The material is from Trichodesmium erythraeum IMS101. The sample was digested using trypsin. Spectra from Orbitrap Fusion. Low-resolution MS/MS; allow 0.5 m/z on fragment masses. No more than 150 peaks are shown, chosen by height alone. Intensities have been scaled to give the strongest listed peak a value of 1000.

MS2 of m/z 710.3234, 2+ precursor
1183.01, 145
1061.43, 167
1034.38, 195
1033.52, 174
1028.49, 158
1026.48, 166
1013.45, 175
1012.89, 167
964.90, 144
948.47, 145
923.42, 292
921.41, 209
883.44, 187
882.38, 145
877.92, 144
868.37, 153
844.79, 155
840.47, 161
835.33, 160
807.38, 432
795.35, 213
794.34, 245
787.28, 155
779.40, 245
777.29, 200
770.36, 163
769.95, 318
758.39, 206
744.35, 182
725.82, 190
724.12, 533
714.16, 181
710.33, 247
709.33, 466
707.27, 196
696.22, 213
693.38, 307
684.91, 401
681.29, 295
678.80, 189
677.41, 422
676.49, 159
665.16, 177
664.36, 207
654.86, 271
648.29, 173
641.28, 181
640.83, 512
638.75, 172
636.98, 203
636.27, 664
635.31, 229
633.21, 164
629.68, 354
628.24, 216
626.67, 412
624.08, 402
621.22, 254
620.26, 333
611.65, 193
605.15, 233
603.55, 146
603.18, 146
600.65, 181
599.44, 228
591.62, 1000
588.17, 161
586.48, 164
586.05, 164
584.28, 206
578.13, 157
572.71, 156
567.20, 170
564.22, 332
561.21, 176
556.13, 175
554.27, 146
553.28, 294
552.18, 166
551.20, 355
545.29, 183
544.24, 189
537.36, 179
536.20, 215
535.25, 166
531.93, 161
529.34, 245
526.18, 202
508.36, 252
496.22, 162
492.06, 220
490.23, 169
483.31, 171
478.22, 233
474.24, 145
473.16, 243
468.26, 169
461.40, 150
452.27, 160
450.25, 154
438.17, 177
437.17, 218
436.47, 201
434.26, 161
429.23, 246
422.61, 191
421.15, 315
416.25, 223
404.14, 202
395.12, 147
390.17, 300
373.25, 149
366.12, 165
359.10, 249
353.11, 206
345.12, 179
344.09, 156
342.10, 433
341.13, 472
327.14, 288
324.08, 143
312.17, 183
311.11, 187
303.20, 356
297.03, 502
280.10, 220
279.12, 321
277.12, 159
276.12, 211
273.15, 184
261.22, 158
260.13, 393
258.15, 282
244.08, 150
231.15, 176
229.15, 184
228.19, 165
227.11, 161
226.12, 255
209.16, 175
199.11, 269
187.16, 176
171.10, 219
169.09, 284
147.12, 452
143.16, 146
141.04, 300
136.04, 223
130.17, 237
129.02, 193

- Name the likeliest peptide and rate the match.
  1. (pyro)-QGQNDDYQEVIK | confident, 99%

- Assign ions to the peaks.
  129.02: y1-H2O; 136.04: imm Y; 141.04: a2; 147.12: y1; 169.09: b2; 260.13: y2; 279.12: b3-H2O; 297.03: b3; 341.13: y3-H2O; 359.10: y3; 390.17: y6^2; 526.18: b5; 626.67: y10^2; 641.28: b6; 779.40: y6; 1061.43: b9

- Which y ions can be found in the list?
  y1, y2, y3, y6 and y10.

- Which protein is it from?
  Tetratricopeptide TPR_2 (Tery_3314, Q10ZA6), residues 1222 to 1233.